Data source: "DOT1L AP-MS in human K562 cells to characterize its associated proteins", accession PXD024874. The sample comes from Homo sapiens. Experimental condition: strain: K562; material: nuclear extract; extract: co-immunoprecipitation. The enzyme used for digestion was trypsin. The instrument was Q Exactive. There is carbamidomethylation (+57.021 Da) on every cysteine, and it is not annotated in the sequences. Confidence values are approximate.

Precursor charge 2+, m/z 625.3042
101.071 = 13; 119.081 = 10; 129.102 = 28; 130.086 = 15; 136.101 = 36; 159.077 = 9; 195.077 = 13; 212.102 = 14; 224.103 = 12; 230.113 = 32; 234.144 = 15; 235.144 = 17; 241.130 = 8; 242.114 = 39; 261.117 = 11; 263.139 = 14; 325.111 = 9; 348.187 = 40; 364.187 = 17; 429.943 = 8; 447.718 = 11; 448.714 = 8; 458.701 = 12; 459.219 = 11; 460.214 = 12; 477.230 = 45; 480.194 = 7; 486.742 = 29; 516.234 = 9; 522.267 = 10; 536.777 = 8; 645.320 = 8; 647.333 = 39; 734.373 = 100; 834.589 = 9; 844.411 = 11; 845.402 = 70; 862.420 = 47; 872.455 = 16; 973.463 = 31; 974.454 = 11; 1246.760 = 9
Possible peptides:
1. GTTQQSGIENSK | very high
Modified residues: none
Formula: C49H84N16O22
Calculated mass: 1248.5946 Da
Mass error: -0.6 ppm
Intensity explained: 68%
Cleavages seen: 7 of 11
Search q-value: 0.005
Residues whose order the peaks leave open: G1-T2, T3-Q4, G7-I8, S11-K12
Interpreted peaks: Q immonium (101.071); y1-H2O (129.102); y1-NH3 (130.086); b2 (159.077); int TQ-H2O (212.102); int TQ (230.113); y2 (234.144); b3-H2O (242.114); y3 (348.187); y4-H2O (459.219); y4 (477.230); y9-H2O(2+) (486.742); b5 (516.234); y6 (647.333); y7 (734.373); y8-H2O (844.411); y8-NH3 (845.402); y8 (862.420); y9-NH3 (973.463)